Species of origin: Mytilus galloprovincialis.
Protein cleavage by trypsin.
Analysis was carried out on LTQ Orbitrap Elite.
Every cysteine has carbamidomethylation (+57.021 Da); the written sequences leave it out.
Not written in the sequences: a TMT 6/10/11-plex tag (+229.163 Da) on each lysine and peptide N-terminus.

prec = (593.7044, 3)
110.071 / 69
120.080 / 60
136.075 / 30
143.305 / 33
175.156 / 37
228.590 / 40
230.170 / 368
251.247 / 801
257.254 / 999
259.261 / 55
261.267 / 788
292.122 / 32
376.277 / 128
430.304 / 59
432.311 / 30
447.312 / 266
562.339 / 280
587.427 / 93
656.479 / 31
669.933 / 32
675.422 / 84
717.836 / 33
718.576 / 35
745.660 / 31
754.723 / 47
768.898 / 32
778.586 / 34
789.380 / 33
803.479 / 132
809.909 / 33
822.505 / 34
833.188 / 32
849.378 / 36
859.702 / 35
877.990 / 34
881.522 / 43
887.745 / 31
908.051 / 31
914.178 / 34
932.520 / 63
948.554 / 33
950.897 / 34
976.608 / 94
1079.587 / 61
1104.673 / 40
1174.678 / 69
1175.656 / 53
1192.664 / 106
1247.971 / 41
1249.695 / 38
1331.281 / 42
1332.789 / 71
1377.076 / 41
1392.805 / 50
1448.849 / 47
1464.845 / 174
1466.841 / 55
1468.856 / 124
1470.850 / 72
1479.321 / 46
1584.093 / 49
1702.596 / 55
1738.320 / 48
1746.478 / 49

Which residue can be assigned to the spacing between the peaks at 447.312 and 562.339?
Between the peaks lies a gap of 115.027, matching aspartate (D), for which the residue mass is 115.027.

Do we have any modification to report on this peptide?
Negative.

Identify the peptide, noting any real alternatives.
KLFEQIDAK
Conf.: 0.99
Alternative assignments: none found

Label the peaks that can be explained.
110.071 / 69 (?)
120.080 / 60 (imm. F)
136.075 / 30 (?)
143.305 / 33 (?)
175.156 / 37 (?)
228.590 / 40 (?)
230.170 / 368 (tag ion)
251.247 / 801 (?)
257.254 / 999 (?)
259.261 / 55 (?)
261.267 / 788 (?)
292.122 / 32 (?)
376.277 / 128 (y1)
430.304 / 59 (?)
432.311 / 30 (?)
447.312 / 266 (y2)
562.339 / 280 (y3)
587.427 / 93 (b1)
656.479 / 31 (?)
669.933 / 32 (?)
675.422 / 84 (y4)
717.836 / 33 (?)
718.576 / 35 (?)
745.660 / 31 (?)
754.723 / 47 (?)
768.898 / 32 (?)
778.586 / 34 (?)
789.380 / 33 (?)
803.479 / 132 (y5)
809.909 / 33 (?)
822.505 / 34 (?)
833.188 / 32 (?)
849.378 / 36 (?)
859.702 / 35 (?)
877.990 / 34 (?)
881.522 / 43 (?)
887.745 / 31 (?)
908.051 / 31 (?)
914.178 / 34 (?)
932.520 / 63 (y6)
948.554 / 33 (?)
950.897 / 34 (?)
976.608 / 94 (b4)
1079.587 / 61 (y7)
1104.673 / 40 (b5)
1174.678 / 69 (?)
1175.656 / 53 (y8-NH3)
1192.664 / 106 (y8)
1247.971 / 41 (?)
1249.695 / 38 (?)
1331.281 / 42 (?)
1332.789 / 71 (b7)
1377.076 / 41 (?)
1392.805 / 50 (?)
1448.849 / 47 (?)
1464.845 / 174 (?)
1466.841 / 55 (?)
1468.856 / 124 (?)
1470.850 / 72 (?)
1479.321 / 46 (?)
1584.093 / 49 (?)
1702.596 / 55 (?)
1738.320 / 48 (?)
1746.478 / 49 (?)

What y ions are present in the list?
y1, y2, y3, y4, y5, y6, y7 and y8.

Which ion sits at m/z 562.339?
Ion y3 is the peak at m/z 562.339: the last 3 residues (DAK), charge 1+.